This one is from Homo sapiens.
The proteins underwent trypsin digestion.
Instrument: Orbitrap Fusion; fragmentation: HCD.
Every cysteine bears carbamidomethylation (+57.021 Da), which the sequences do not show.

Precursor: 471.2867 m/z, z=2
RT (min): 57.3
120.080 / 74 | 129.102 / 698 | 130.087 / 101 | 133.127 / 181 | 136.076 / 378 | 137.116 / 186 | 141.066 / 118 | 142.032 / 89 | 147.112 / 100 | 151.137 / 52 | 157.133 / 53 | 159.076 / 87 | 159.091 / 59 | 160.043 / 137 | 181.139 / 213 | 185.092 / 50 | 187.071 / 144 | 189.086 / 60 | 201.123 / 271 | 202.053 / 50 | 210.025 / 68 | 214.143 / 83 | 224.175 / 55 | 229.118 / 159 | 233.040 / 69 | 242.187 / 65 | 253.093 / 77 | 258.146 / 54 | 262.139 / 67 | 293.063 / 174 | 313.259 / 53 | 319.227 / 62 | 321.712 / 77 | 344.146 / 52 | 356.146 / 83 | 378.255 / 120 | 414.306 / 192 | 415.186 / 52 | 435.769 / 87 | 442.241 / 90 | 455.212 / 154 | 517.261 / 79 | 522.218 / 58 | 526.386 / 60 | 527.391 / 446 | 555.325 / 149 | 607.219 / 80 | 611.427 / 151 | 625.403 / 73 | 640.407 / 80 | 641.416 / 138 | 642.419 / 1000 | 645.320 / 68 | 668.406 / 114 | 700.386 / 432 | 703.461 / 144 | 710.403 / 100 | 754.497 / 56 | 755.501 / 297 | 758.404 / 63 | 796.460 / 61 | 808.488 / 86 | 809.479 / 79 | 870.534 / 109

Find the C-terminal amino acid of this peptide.
Arginine, R.

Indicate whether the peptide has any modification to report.
Yes, list a SILAC label on K7 and a heavy SILAC label on R8.

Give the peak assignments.
181.14 (y1+ +R(+6.02)); 313.26 (y2+ +K(+4.03)); 414.31 (y3+ +T); 527.39 (y4+ +L); 642.42 (y5+ +D); 321.71 (y5++); 755.50 (y6+ +I); 378.26 (y6++); 870.53 (y7+ +D); 435.77 (y7++); 187.07 (b2+ +AD); 415.19 (b4+ +ID); 159.08 (a2+); 344.15 (internal-DID)

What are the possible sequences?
{"ADIDLTK(+4.03)R(+6.02)": "99%"}